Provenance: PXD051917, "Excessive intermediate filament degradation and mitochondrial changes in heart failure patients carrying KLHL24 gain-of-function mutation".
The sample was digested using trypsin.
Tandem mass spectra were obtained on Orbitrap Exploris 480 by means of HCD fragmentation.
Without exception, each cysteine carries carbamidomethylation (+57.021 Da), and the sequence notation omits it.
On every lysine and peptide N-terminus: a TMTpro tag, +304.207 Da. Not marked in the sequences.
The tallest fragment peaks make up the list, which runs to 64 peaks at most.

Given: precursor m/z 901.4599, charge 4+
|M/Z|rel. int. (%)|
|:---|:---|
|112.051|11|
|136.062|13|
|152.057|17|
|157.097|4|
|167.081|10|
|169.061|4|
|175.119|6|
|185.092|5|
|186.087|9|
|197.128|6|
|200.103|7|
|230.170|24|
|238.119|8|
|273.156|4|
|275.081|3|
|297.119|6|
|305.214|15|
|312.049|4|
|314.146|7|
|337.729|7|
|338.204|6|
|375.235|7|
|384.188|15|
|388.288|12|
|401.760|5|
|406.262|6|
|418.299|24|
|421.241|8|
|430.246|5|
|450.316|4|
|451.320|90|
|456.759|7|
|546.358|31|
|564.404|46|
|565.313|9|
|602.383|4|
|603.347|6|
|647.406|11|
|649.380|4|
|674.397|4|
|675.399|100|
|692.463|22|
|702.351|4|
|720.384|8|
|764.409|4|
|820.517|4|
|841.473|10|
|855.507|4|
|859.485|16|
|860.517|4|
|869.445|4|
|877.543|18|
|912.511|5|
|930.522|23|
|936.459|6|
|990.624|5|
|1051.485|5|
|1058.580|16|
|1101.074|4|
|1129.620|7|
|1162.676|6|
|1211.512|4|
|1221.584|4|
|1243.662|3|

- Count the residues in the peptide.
  24 amino acid residues.

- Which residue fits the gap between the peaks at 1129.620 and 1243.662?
  With a residue mass of 114.043, asparagine (N) matches the gap of 114.042.

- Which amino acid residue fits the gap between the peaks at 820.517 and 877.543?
  Observed difference: 57.026. Matching residue: glycine (G). Residue mass: 57.021.

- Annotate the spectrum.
  451.32,y1 +K
564.40,y2 +I
692.46,y3 +Q
820.52,y4 +Q
877.54,y5 +G
990.62,y6 +I
1162.68,y8 +GD
418.30,b1 +L
546.36,b2 +Q
675.40,b3 +E
859.49,b5 +PS
930.52,b6 +A
1058.58,b7 +Q
1129.62,b8 +A
1243.66,b9 +N
860.52,y5-17
841.47,b5-18
912.51,b6-18
647.41,a3
157.10,internal-PS-28
167.08,internal-PS-18
185.09,internal-PS
186.09,internal-AN
200.10,internal-AQ
275.08,internal-NC
314.15,internal-QAN
384.19,internal-PSAQ
649.38,internal-SEK
764.41,internal-DSEK
305.21,cleaved tag

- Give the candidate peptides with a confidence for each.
  LQEPSAQANCCDSEKNGDIGQQIK
Confidence: probable, 90%

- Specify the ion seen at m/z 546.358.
  The peak at m/z 546.358 is assigned to b2, which represents the first 2 residues (LQ), charge 1+.